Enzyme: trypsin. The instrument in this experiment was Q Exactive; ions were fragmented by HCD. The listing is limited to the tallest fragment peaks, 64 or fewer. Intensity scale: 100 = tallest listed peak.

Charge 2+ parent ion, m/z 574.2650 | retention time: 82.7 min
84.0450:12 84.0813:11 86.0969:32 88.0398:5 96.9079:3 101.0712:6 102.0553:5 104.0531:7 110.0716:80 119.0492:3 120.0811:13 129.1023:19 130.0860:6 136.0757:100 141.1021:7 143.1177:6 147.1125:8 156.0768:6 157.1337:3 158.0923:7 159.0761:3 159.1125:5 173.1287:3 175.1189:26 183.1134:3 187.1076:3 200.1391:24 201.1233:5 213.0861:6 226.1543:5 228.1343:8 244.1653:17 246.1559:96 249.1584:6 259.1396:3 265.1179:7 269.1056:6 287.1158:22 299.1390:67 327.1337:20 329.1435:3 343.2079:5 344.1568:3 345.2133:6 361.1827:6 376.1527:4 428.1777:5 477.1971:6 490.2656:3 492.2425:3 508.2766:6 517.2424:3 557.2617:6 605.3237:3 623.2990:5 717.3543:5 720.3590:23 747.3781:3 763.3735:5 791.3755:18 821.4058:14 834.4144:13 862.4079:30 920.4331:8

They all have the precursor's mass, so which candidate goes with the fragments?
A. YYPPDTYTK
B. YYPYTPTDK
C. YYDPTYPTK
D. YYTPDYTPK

The peptide is YYTPDYTPK (D). The b and y ions that match come to 3 for A, 3 for B, 5 for C and 9 for D.

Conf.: strong
Peak identities:
84.08 → immonium K-17
88.04 → immonium D
129.10 → y1-18
130.09 → y1-17
136.08 → immonium Y
147.11 → y1
226.15 → y2-18
244.17 → y2
299.14 → a2
327.13 → b2
345.21 → y3
376.15 → internal PDY
428.18 → b3
477.20 → internal YTPD
490.27 → y4-18
508.28 → y4
623.30 → y5
720.36 → y6
821.41 → y7